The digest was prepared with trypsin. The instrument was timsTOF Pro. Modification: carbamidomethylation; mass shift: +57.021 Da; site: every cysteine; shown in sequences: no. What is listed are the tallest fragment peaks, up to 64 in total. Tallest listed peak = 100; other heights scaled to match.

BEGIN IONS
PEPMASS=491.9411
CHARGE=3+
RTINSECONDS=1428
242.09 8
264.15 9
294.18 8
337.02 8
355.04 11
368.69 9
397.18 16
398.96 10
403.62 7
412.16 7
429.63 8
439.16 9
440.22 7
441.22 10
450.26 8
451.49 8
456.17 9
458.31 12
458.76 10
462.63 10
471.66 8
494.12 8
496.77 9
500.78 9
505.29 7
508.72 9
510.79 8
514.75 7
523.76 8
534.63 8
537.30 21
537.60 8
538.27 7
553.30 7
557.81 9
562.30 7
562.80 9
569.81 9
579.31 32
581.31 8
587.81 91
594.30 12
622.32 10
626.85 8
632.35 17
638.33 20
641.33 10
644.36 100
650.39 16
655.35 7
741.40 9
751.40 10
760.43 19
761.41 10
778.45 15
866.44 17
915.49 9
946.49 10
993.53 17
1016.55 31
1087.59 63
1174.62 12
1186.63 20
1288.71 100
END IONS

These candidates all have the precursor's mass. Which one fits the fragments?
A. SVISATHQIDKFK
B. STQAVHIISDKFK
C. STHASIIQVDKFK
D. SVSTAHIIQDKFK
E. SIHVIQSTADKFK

A
b and y ions with a match: 10 for A, 2 for B, 3 for C, 4 for D and 2 for E.

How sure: 0.99
Peak annotations: 644.36 -> y11++, 587.81 -> y10++, 1087.59 -> y9, 1016.55 -> y8, 537.30 -> y4, 760.43 -> y6-H2O, 650.39 -> y5, 397.18 -> internal-SATH, 778.45 -> y6, 1174.62 -> y10, 761.41 -> y6-NH3, 915.49 -> y7, 294.18 -> y2, 655.35 -> b12-H2O++